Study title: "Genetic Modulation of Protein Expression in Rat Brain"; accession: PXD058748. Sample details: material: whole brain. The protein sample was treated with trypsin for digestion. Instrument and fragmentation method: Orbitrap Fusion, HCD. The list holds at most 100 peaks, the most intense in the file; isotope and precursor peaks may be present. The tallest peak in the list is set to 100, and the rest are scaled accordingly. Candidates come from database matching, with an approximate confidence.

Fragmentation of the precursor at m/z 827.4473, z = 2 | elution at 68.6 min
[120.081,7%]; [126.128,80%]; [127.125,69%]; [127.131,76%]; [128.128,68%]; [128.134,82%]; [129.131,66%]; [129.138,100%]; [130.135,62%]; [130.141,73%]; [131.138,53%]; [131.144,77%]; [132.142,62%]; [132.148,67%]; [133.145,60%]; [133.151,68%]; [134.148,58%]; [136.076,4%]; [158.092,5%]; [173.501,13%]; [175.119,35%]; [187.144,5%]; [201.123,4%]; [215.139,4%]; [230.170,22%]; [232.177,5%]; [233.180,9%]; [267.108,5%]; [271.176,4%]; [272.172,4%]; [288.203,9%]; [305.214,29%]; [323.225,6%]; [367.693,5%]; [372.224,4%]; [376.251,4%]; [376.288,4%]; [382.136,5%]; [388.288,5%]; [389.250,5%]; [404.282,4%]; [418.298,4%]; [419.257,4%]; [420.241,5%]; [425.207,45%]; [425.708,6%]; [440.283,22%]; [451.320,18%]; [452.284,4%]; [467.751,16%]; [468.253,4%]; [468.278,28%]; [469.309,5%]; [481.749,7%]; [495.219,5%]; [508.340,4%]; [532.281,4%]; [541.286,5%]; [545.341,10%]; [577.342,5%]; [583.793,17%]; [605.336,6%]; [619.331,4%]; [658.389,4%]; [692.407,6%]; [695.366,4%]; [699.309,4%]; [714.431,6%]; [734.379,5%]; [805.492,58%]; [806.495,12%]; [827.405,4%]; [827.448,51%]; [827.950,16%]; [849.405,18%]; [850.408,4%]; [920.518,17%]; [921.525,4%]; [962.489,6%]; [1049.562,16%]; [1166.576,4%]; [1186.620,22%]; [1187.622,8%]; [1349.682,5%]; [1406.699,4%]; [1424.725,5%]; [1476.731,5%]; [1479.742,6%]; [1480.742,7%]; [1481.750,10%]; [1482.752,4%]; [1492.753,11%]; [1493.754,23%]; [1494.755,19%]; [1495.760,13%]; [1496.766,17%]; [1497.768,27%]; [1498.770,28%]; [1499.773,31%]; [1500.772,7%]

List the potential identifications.
[TMTpro]-YHEDIFGVTLR 99%

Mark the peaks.
Imm-F (120.08) | tag reporter (126.13) | tag reporter (127.13) | tag reporter (127.13) | tag reporter (128.13) | tag reporter (128.13) | tag reporter (129.13) | tag reporter (129.14) | tag reporter (130.14) | tag reporter (130.14) | tag reporter (131.14) | tag reporter (131.14) | tag reporter (132.14) | tag reporter (132.15) | tag reporter (133.15) | tag reporter (133.15) | tag reporter (134.15) | Imm-Y (136.08) | y1-NH3 (158.09) | y1 (175.12) | y2-NH3 (271.18) | y2 (288.20) | cleaved tag (305.21) | y3-NH3 (372.22) | internal HED (382.14) | y3 (389.25) | a1 (440.28) | b1 (468.28) | b5²⁺ (481.75) | internal HEDI (495.22) | y5 (545.34) | a2 (577.34) | b7²⁺ (583.79) | b2 (605.34) | y6 (692.41) | b3 (734.38) | y7 (805.49) | y7 M+1 (806.50) | prec²⁺ (827.45) | prec²⁺ M+1 (827.95) | b4 (849.41) | b4 M+1 (850.41) | y8 (920.52) | y8 M+1 (921.53) | b5 (962.49) | y9 (1049.56) | b7 (1166.58) | y10 (1186.62) | y10 M+1 (1187.62)